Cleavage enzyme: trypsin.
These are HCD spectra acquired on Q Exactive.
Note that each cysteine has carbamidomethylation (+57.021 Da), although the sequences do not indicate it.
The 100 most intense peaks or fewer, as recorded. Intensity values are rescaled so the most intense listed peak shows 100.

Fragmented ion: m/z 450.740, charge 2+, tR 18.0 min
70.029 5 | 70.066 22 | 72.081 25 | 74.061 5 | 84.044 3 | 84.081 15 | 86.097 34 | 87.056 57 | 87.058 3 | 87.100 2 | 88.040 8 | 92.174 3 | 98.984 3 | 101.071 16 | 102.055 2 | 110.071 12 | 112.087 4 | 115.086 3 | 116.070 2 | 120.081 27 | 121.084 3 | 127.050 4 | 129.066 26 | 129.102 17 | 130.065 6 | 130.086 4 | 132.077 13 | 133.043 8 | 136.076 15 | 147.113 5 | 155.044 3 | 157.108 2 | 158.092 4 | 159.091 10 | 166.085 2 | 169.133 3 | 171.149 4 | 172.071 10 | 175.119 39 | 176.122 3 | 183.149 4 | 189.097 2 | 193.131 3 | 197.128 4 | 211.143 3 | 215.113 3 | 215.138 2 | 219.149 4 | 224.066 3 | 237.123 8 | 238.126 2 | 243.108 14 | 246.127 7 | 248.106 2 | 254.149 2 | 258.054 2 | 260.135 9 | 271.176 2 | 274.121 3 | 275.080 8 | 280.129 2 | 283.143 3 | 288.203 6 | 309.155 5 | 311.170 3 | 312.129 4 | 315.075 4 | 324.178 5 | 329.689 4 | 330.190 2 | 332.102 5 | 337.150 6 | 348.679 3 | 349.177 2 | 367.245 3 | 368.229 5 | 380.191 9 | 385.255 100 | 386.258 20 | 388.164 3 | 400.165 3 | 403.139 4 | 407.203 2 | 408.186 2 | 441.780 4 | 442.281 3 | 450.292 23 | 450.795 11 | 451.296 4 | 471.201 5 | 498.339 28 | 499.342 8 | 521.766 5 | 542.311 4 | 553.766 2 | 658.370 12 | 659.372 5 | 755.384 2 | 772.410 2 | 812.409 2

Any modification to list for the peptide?
None to report.

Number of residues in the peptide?
Peptide length = 8 residues.

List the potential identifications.
1. AGNCLPLR [99%]

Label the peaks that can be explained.
- 175.119: y1
- 288.203: y2
- 385.255: y3
- 498.339: y4
- 658.370: y5
- 329.689: y5^2
- 772.410: y6
- 129.066: b2
- 243.108: b3
- 403.139: b4
- 157.108: y1-H2O
- 158.092: y1-NH3
- 271.176: y2-NH3
- 367.245: y3-H2O
- 368.229: y3-NH3
- 755.384: y6-NH3
- 812.409: y7-NH3
- 101.071: a2
- 215.113: a3
- 172.071: int GN
- 183.149: int LP-CO
- 211.143: int LP
- 246.127: int CL-CO
- 274.121: int CL
- 275.080: int NC
- 332.102: int GNC
- 388.164: int NCL
- 70.066: immonium P
- 86.097: immonium L/I
- 87.056: immonium N
- 112.087: immonium R-NH3
- 133.043: immonium C(cam)
- 87.100: immonium L/I M+1
- 176.122: y1 M+1
- 330.190: y5^2 M+1
- 386.258: y3 M+1
- 499.342: y4 M+1
- 659.372: y5 M+1

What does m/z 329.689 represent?
The peak at m/z 329.689 is assigned to y5^2, which represents the last 5 residues (CLPLR), charge 2+.

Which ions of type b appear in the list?
b2, b3 and b4.

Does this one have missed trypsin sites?
No, none.

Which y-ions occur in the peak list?
y1, y2, y3, y4, y5 and y6.